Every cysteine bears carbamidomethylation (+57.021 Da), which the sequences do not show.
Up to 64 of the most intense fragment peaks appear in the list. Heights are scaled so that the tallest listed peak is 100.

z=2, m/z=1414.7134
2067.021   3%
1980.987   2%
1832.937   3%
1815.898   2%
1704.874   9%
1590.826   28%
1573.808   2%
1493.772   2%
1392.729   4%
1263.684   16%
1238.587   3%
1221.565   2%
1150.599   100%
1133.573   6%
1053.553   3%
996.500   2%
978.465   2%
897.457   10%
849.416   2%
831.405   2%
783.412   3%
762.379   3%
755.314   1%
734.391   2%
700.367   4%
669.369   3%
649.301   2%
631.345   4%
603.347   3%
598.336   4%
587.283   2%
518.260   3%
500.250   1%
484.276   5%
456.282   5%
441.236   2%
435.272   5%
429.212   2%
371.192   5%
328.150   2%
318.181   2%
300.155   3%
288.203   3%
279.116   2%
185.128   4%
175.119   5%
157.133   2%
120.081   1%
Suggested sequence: ALEGIFMSFQNPTEIPGVNNAYFLR
Conf.: 0.99
PTMs: none
Monoisotopic mass: 2827.4003 Da
Error: +4.2 ppm
Matched intensity: 93%
Backbone bonds with an ion: 21 of 24
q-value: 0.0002
Observed mass: 2827.412 Da
Peak annotations: y_10 at 1150.599, y_14 at 1590.826, y_11 at 1263.684, y_7 at 897.457, y_15 at 1704.874, y_10-NH3 at 1133.573, b_5 at 484.276, b_4 at 371.192, y_1 at 175.119, a_5 at 456.282, y_3 at 435.272, y_12 at 1392.729, b_2 at 185.128, b_6 at 631.345, y_4 at 598.336, y_16 at 1832.937, y_5 at 669.369, a_6 at 603.347, y_6 at 783.412, b_7 at 762.379, y_9 at 1053.553, b_11 at 1238.587, y_18 at 2067.021, y_2 at 288.203, int. LEG at 300.155, y_14-NH3 at 1573.808, b_8 at 849.416, b_11-NH3 at 1221.565, y_13 at 1493.772, b_9-H2O at 978.465, a_2 at 157.133, int. FM at 279.116, b_8-H2O at 831.405, int. PTEI at 441.236, int. GIF at 318.181, int. PTE at 328.150, a_7 at 734.391, imm(F) at 120.081

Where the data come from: Experimental condition: organism: microbial mat metagenome (Epsilon- and Gammaproteobacteria); material: filamentous microbial biofilm; setting: shallow-water marine gas vent, about 3 m depth; extract: total protein, Laemmli buffer and urea, in-gel trypsin digest; method: label-free nanoLC-MS/MS, C18, Q Exactive HF, data-dependent acquisition. The digestion used trypsin.